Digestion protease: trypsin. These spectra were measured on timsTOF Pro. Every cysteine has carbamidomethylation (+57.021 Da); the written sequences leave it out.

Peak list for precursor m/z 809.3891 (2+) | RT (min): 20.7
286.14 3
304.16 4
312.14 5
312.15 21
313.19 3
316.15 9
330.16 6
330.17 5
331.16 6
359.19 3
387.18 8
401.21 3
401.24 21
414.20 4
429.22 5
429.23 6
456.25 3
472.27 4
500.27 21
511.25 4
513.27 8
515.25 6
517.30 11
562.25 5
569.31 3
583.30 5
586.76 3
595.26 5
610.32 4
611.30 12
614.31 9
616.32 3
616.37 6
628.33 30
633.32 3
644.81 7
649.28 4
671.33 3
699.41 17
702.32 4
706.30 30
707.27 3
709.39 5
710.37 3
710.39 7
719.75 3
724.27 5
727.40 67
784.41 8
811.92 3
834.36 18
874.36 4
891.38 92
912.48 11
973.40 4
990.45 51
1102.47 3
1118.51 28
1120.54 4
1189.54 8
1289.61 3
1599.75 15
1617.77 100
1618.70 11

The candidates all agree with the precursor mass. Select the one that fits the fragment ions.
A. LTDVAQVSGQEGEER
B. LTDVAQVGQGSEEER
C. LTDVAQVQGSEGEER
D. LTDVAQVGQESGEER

The answer is B, LTDVAQVGQGSEEER. Matches among the b and y ions: 12 for A, 18 for B, 14 for C and 16 for D.

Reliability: near certain
Fragment annotation: int DVA at 286.14 | y2 at 304.16 | int TDV at 316.15 | b3 at 330.17 | int TDVA at 387.18 | a4 at 401.24 | int DVAQ at 414.20 | b4 at 429.23 | a5 at 472.27 | b5 at 500.27 | y4 at 562.25 | y11-NH3(2+) at 586.76 | b6-H2O at 610.32 | b6-NH3 at 611.30 | b6 at 628.33 | y12(2+) at 644.81 | y5 at 649.28 | a7 at 699.41 | y13(2+) at 702.32 | y6 at 706.30 | b7-H2O at 709.39 | b7-NH3 at 710.37 | b7 at 727.40 | b8 at 784.41 | y7 at 834.36 | y8-NH3 at 874.36 | y8 at 891.38 | b9 at 912.48 | y9 at 990.45 | y10 at 1118.51 | y11 at 1189.54 | prec at 1617.77